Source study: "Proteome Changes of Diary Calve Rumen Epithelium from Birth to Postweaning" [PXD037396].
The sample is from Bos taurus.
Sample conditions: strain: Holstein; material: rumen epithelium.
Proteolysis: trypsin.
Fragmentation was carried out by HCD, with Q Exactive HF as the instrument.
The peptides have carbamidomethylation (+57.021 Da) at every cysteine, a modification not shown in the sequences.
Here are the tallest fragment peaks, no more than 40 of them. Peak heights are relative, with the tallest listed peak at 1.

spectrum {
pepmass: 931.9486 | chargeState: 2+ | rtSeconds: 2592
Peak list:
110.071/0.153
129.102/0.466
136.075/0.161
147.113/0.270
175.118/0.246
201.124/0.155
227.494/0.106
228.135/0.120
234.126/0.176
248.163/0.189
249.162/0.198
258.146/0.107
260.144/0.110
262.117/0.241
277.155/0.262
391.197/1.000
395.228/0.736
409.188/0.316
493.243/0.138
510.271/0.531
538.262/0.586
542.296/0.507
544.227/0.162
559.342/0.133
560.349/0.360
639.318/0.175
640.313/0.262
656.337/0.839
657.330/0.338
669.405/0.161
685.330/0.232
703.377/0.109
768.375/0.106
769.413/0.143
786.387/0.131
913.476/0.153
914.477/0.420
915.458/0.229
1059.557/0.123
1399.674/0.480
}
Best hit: FGMKPYTSFQELTGEK
P(correct): 60%
Runners-up: none close
Neutral mass: 1861.883 Da
Peaks accounted for: y12 1399.674; y1-18 129.102; y1 147.113; Imm-Y 136.075; y7-18 786.387; y2-18 258.146